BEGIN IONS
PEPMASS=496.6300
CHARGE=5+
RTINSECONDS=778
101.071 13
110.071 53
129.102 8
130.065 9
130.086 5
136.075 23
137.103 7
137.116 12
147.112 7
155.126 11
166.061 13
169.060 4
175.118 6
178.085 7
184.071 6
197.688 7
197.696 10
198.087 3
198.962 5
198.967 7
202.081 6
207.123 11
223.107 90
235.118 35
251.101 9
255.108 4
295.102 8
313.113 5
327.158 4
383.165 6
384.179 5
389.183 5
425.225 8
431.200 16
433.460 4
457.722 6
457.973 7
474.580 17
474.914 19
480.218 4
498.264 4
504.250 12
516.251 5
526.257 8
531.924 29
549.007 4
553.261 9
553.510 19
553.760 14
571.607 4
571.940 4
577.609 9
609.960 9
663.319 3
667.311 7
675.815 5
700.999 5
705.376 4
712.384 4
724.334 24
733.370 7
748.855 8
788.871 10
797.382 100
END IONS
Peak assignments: imm. Q 101.071, imm. H 110.071, imm. Y 136.075, y1 175.118, GGS-H2O internal 184.071, GGS internal 202.081, PH-CO internal 207.123, a2 223.107, PH internal 235.118, b2 251.101, y7 2+ 431.200, y4 504.250, y14 3+ 531.924, y15 3+ 577.609, y16 3+ 609.960, y5 667.311, y6 724.334, y13 2+ 748.855, y14-NH3 2+ 788.871, y14 2+ 797.382
Peptide: SYQ(deam)GGSAPHPSGRPTHHGYSQNR
Confidence in the match: 0.65
Alternative assignments: SYQGGSAPHPSGRPTHHGYSQNR picked at isotope +1 (confidence 0.25)
The 1 Da shift has two readings: isotope or deamidation.
Source protein: CBP80/20-dependent translation initiation factor (CTIF, O43310); Taxon: Homo sapiens; Precursor neutral mass: 2478.114 Da

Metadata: The sample analysed here came from Homo sapiens. Sample conditions: strain: HEK293; material: cells; method: SILAC labelling; fraction: 04. Peptides were generated by digestion with trypsin. Fragmentation method: HCD.